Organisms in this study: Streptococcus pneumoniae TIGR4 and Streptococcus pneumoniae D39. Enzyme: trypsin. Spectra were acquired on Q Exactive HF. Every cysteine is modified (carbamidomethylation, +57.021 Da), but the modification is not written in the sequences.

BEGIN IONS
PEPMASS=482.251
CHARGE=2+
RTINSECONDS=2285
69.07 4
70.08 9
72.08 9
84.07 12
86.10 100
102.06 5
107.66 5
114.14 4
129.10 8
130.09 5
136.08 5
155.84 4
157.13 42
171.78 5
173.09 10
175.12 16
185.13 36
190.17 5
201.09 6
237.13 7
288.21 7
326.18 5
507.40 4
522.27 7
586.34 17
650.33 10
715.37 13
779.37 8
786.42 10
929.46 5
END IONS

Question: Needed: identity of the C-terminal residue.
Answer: Arginine, written R.

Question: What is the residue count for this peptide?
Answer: Number of residues: 9.

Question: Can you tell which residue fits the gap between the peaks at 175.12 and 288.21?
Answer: Here the gap is 113.09, a match for leucine or isoleucine (L/I) with its residue mass of 113.08.

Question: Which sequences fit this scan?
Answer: IAEGASM(+15.99)IR
Conf.: secure, 99%
Close rivals: none in contention

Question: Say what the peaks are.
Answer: 86.10 (imm(L/I)); 102.06 (imm(E)); 157.13 (a2); 173.09 (internal AE-CO); 175.12 (y1); 185.13 (b2); 201.09 (internal AE); 288.21 (y2); 522.27 (y4); 650.33 (y6); 779.37 (y7)

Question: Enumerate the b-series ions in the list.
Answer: b2.

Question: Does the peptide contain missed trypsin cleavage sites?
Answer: There are none.